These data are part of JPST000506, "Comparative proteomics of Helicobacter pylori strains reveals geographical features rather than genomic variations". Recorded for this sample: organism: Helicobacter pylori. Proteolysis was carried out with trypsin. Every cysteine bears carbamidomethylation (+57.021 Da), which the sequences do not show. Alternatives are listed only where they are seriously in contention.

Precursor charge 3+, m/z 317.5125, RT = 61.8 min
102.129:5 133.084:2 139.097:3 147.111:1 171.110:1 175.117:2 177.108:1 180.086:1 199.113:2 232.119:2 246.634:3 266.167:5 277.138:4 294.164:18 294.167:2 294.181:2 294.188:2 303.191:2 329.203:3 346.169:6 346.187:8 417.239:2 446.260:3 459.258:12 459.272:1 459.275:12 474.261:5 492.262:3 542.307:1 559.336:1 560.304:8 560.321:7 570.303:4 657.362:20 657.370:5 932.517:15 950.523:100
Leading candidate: RHPTLGNR
Est. probability: 90%
Calculated monoisotopic mass: 949.5206 Da
Intensity explained: 51%
Bond coverage: 5 of 7
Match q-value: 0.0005
Organism: Helicobacter pylori
Order not shown by the fragments: R1-H2, G6-N7
Annotation:
mz,ion
175.117,y1
246.634,b4^2
277.138,b2-NH3
294.167,b2
346.187,y3
459.272,y4
474.261,b4-H2O
492.262,b4
542.307,y5-H2O
560.321,y5
657.370,y6
950.523,precursor